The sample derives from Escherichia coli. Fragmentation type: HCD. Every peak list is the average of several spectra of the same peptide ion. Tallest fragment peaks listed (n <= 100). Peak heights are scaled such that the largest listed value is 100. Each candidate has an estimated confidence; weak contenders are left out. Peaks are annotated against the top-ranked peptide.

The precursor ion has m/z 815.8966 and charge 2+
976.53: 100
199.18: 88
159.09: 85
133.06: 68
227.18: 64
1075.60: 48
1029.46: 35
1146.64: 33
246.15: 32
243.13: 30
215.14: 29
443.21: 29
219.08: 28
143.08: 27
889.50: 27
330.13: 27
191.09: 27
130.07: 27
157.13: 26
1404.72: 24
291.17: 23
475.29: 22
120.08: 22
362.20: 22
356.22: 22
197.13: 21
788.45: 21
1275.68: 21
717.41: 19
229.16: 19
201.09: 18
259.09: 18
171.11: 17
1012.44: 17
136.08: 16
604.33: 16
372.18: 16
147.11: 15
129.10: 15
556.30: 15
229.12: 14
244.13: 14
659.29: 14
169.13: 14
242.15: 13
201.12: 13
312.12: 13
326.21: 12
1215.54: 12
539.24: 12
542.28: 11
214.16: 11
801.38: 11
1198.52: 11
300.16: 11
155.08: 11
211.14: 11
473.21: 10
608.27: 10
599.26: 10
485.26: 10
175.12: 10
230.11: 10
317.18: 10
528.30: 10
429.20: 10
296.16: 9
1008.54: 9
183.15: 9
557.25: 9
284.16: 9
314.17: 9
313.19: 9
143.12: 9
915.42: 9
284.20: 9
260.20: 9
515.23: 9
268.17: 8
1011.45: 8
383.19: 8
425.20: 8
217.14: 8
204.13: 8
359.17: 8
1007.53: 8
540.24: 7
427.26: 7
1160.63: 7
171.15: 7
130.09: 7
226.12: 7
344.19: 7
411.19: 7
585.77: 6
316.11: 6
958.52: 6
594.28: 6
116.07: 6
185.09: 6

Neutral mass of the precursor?
By the relation M = (m/z − 1.00728) × 2, M is 1629.779 Da.

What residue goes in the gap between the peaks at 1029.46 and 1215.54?
Observed 186.08, residue mass 186.08, matched to tryptophan (W).

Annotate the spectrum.
120.08 immonium F; 133.06 y1; 159.09 immonium W; 214.16 a2; 229.12 y2-NH3; 242.15 b2; 246.15 y2; 284.20 int VAL; 296.16 b3-NH3; 300.16 y3-NH3; 313.19 b3; 314.17 int LAE; 316.11 int AED; 317.18 y3; 359.17 int PFN; 425.20 b4-NH3; 429.20 int LAED; 473.21 int PFNN; 540.24 b5-NH3; 659.29 int PFNNW; 801.38 b7; 915.42 b8; 1011.45 b9-H2O; 1012.44 b9-NH3; 1029.46 b9; 1198.52 b10-NH3; 1215.54 b10

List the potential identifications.
QLAEDPFNNWVALN [confident, 99%]

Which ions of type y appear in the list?
y1, y2 and y3.